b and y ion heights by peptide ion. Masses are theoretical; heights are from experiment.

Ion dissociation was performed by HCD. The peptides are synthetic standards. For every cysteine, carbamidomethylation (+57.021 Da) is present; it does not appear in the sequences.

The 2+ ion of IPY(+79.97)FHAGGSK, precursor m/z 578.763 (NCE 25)
(147.113 3) [y1]
(211.144 2) [b2]
(348.188 2) [y4]
(419.225 1) [y5]
(454.174 2) [b3]
(473.695 2) [y8(2+)]
(522.221 100) [y9(2+)]
(556.284 2) [y6]
(703.352 3) [y7]
(738.301 1) [b5]
(809.338 1) [b6]
(946.382 6) [y8]
(1010.413 1) [b9]
(1043.435 8) [y9]

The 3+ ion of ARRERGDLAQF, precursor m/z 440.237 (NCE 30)
(166.086 48) [y1]
(192.627 2) [b3(2+)]
(294.145 4) [y2]
(335.199 14) [b5(2+)]
(363.710 4) [b6(2+)]
(384.247 7) [b3]
(421.223 47) [b7(2+)]
(477.765 28) [b8(2+)]
(478.266 17) [y4]
(513.289 100) [b4]
(577.313 59) [b10(2+)]

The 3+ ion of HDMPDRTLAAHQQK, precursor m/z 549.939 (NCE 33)
(147.113 30) [y1]
(253.093 69) [b2]
(275.171 14) [y2]
(376.661 14) [b6(2+)]
(384.134 18) [b3]
(403.230 9) [y3]
(519.245 21) [b9(2+)]
(526.802 19) [y9(2+)]
(540.289 15) [y4]
(554.764 36) [b10(2+)]
(596.213 13) [b5]
(611.326 13) [y5]
(623.293 45) [b11(2+)]
(632.841 46) [y11(2+)]
(682.363 15) [y6]
(687.323 33) [b12(2+)]
(698.362 86) [y12(2+)]
(751.352 20) [b13(2+)]
(755.875 100) [y13(2+)]
(1108.520 56) [b10]

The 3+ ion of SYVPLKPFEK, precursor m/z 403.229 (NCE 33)
(147.113 30) [y1]
(251.103 46) [b2]
(260.642 3) [y4(2+)]
(276.155 15) [y2]
(324.689 1) [y5(2+)]
(350.171 2) [b3]
(381.231 1) [y6(2+)]
(423.224 12) [y3]
(429.758 74) [y7(2+)]
(479.292 5) [y8(2+)]
(520.277 100) [y4]
(648.372 45) [y5]
(761.456 33) [y6]
(858.508 18) [y7]

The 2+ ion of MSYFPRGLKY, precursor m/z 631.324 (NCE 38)
(182.081 17) [y1]
(219.080 24) [b2]
(310.176 10) [y2]
(367.221 3) [y6(2+)]
(382.143 10) [b3]
(440.756 4) [y7(2+)]
(480.282 4) [y4]
(522.287 1) [y8(2+)]
(565.803 2) [y9(2+)]
(636.383 6) [y5]
(733.436 100) [y6]
(782.365 3) [b6]
(839.387 5) [b7]
(880.504 61) [y7]
(952.471 5) [b8]
(1043.567 46) [y8]
(1080.566 8) [b9]
(1130.599 62) [y9]

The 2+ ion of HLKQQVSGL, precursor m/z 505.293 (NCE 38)
(132.102 50) [y1]
(189.123 57) [y2]
(251.150 100) [b2]
(254.156 9) [b4(2+)]
(276.155 24) [y3]
(318.185 10) [b5(2+)]
(367.719 6) [b6(2+)]
(375.224 4) [y4]
(379.245 15) [b3]
(380.222 9) [y7(2+)]
(411.235 4) [b7(2+)]
(439.746 4) [b8(2+)]
(503.282 2) [y5]
(507.304 39) [b4]
(635.362 31) [b5]
(734.431 13) [b6]
(759.436 15) [y7]
(821.463 2) [b7]
(872.520 5) [y8]
(878.484 3) [b8]

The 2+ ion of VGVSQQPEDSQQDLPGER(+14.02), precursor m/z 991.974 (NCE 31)
(157.097 2) [b2]
(189.135 5) [y1]
(256.166 4) [b3]
(343.198 3) [b4]
(375.199 2) [y3]
(471.256 7) [b5]
(472.251 47) [y4]
(585.336 22) [y5]
(599.315 14) [b6]
(692.821 11) [y12(2+)]
(700.362 6) [y6]
(756.850 2) [y13(2+)]
(828.421 7) [y7]
(940.437 2) [b9]
(956.480 4) [y8]
(1043.512 16) [y9]
(1158.539 8) [y10]
(1287.581 5) [y11]
(1384.634 100) [y12]
(1511.697 2) [b14]
(1512.693 8) [y13]

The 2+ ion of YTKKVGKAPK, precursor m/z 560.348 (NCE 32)
(147.113 24) [y1]
(244.166 100) [y2]
(265.118 13) [b2]
(315.203 26) [y3]
(428.292 39) [y8(2+)]
(443.298 4) [y4]
(478.816 38) [y9(2+)]
(487.295 7) [b9(2+)]
(500.319 26) [y5]
(521.308 13) [b4]
(599.388 54) [y6]
(620.377 22) [b5]
(727.482 79) [y7]
(805.493 9) [b7]
(855.577 36) [y8]
(876.530 40) [b8]
(956.625 8) [y9]

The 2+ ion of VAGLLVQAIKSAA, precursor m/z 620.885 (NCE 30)
(161.092 10) [y2]
(171.113 58) [b2]
(228.134 100) [b3]
(248.124 10) [y3]
(341.218 73) [b4]
(344.703 2) [y7(2+)]
(376.219 77) [y4]
(394.237 3) [y8(2+)]
(450.779 1) [y9(2+)]
(454.302 62) [b5]
(489.303 26) [y5]
(497.326 5) [b10(2+)]
(540.842 5) [b11(2+)]
(553.371 18) [b6]
(560.340 35) [y6]
(571.351 2) [y12(2+)]
(576.361 2) [b12(2+)]
(681.429 7) [b7]
(688.399 50) [y7]
(752.466 16) [b8]
(787.467 68) [y8]
(865.551 12) [b9]
(900.551 42) [y9]
(1013.635 3) [y10]
(1070.657 21) [y11]
(1080.678 5) [b11]
(1141.694 8) [y12]

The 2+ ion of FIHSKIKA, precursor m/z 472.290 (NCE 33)
(218.150 23) [y2]
(261.160 10) [b2]
(331.234 7) [y3]
(342.214 100) [y6(2+)]
(398.219 27) [b3]
(398.756 12) [y7(2+)]
(427.766 10) [b7(2+)]
(459.329 11) [y4]
(485.251 6) [b4]
(546.361 37) [y5]
(613.346 11) [b5]
(683.420 64) [y6]
(726.430 10) [b6]